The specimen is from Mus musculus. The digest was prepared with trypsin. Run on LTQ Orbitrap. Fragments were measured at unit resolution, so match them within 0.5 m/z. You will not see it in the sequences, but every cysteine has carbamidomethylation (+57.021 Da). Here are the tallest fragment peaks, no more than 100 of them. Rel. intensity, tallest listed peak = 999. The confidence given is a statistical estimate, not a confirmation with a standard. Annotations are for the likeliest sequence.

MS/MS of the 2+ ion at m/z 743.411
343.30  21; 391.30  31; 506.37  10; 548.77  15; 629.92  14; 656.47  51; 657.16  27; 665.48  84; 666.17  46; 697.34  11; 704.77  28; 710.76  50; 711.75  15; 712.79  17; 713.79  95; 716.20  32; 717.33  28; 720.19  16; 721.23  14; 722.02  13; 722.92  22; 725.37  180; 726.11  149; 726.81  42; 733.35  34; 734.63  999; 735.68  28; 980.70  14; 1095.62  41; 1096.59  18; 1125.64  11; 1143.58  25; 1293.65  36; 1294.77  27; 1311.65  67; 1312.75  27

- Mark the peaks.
  - 734.63: prec-H2O 2+
- 1311.65: b12
- 656.47: b12 2+
- 1095.62: b10
- 1293.65: b12-H2O
- 391.30: y3
- 1312.75: b12 13C
- 1143.58: y10
- 343.30: b3
- 1096.59: b10 13C
- 1125.64: y10-H2O

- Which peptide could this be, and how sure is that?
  {"ARDLALAIRDSER": "99%"}